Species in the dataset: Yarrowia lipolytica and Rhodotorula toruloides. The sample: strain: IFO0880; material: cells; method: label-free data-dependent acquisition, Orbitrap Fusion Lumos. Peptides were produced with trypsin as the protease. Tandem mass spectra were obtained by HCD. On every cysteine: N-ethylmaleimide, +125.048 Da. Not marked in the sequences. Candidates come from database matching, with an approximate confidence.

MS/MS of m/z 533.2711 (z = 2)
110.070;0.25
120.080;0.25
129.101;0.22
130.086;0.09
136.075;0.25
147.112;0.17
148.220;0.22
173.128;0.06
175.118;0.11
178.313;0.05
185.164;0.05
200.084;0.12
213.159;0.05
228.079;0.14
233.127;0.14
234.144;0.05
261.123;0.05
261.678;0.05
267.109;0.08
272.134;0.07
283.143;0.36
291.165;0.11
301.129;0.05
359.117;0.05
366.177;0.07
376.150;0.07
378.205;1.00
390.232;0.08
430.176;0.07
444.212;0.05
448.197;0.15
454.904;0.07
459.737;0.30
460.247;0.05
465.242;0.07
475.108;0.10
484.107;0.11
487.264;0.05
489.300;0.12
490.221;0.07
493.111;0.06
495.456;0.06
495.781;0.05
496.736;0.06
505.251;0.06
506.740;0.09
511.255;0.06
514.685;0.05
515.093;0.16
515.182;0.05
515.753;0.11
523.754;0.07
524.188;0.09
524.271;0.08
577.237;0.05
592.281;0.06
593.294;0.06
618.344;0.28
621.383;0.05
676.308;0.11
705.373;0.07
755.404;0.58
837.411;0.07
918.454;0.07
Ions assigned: 147.112 y1 +K, 234.144 y2 +S, 291.165 y3 +G, 390.232 y4 +V, 489.300 y5 +V, 618.344 y6 +E, 755.404 y7 +H, 378.205 y7++, 918.454 y8 +Y, 459.737 y8++, 448.197 b3 +FYH, 577.237 b4 +E, 676.308 b5 +V, 129.101 y1-H2O, 130.086 y1-NH3, 283.143 a2, 524.271 p-H2O++, 267.109 int(HE), 301.129 int(YH), 366.177 int(HEV), 465.242 int(HEVV), 110.070 Imm-H, 120.080 Imm-F, 136.075 Imm-Y
Top candidate: FYHEVVGSK
Conf.: very strong, 99%
Elemental formula: C50H72N12O14; Matched intensity: 61%; Bond coverage: 8 of 8; Cleavage: one end was not made by the enzyme; Order not fixed by the main ion series: none